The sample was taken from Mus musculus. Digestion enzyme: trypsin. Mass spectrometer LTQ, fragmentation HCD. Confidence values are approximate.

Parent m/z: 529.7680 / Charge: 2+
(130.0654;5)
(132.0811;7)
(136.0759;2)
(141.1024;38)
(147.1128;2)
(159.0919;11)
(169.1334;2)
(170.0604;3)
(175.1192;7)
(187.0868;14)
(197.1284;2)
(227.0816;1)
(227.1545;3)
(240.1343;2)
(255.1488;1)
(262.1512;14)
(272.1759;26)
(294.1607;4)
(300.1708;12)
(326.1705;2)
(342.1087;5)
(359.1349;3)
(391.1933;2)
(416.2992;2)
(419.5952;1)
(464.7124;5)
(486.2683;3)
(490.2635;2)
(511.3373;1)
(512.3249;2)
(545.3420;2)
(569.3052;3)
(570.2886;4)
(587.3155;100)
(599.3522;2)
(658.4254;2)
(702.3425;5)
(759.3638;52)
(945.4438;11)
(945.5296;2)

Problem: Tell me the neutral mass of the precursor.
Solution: 1057.521 Da, calculated as (m/z − 1.00728) × 2.

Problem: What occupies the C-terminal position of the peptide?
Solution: R = arginine.

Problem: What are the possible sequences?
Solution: LWGDPVESR
ID confidence: almost certain, 99%

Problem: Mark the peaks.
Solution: 587.32 = y5, 759.36 = y7, 272.18 = a2, 262.15 = y2, 300.17 = b2, 945.44 = y8, 159.09 = W immonium, 175.12 = y1, 702.34 = y6, 464.71 = y8-NH3^2+, 570.29 = y5-NH3, 294.16 = y5^2+, 359.13 = internal WGD, 569.31 = y5-H2O, 326.17 = internal PVE, 197.13 = internal PV, 391.19 = y3, 169.13 = internal PV-CO, 490.26 = y4

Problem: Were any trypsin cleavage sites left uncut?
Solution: None present.

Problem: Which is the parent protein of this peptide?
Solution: SH3 and multiple ankyrin repeat domains protein 3 (Shank3, Q4ACU6), residues 1473 to 1481.

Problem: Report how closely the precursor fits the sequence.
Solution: Expected m/z 529.7669; deviation +2.1 ppm.